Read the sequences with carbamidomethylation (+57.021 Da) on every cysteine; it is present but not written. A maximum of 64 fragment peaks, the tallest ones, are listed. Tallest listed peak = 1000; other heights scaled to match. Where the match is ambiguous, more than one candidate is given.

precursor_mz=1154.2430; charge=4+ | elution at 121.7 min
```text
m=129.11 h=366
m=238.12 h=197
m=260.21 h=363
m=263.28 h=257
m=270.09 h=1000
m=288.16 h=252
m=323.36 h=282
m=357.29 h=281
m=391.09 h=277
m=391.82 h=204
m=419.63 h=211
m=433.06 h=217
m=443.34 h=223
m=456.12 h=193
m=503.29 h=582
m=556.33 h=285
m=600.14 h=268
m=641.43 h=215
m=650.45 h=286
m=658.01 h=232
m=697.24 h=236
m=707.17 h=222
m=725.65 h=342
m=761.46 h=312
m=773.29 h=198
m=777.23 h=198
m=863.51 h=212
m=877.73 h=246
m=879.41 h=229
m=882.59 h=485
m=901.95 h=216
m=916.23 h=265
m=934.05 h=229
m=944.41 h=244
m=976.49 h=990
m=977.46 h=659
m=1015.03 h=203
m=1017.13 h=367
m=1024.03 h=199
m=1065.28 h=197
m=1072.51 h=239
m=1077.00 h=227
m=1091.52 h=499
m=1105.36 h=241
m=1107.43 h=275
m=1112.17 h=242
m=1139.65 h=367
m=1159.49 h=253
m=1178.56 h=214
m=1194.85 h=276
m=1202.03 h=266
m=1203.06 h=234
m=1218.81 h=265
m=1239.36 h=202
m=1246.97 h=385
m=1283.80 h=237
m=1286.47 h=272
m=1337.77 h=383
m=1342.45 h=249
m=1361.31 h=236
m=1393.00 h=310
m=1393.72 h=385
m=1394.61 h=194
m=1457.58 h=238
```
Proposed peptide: unknown

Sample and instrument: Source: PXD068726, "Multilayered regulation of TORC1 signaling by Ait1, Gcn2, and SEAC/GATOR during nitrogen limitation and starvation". The sample was sourced from Saccharomyces cerevisiae. Protease for the digest: trypsin. Measured on Orbitrap Fusion Lumos. The fragment scans are low resolution (about ±0.5 m/z).